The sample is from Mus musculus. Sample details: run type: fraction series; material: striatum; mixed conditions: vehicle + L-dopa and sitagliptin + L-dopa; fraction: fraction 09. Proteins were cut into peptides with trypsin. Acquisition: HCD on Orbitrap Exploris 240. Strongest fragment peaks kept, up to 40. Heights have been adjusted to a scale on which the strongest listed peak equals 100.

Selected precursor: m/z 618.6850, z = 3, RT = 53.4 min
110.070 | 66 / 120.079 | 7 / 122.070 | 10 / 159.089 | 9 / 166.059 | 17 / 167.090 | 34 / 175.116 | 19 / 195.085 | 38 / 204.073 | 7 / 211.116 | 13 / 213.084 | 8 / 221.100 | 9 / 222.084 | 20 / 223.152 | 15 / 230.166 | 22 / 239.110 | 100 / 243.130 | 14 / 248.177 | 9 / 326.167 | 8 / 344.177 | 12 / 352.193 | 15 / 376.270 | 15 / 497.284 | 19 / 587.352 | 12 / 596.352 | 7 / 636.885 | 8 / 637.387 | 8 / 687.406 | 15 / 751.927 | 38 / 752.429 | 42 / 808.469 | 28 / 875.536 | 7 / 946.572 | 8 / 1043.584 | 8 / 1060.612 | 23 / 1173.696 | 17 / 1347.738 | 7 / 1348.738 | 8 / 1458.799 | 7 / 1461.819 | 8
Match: THIETVINALK(tmt)TER (confidence 0.99)
Modifications: a TMT 6/10/11-plex tag on K11; Error: -13.0 ppm; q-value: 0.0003; From protein: AP-2 complex subunit alpha-2 (Ap2a2, P17427); Location: 367-380
Fragment annotation:
175.116 y1 +R
875.536 y5
946.572 y6 +A
1060.612 y7 +N
1173.696 y8 +I
587.352 y8^2
636.885 y9^2 +V
687.406 y10^2 +T
751.927 y11^2 +E
808.469 y12^2 +I
239.110 b2 +TH
352.193 b3 +I
1043.584 y7-NH3
221.100 b2-H2O
211.116 a2
243.130 int(IE)
326.167 int(IET-H2O)
344.177 int(IET)
110.070 immonium H
230.166 tag ion
637.387 y9^2 iso1
752.429 y11^2 iso1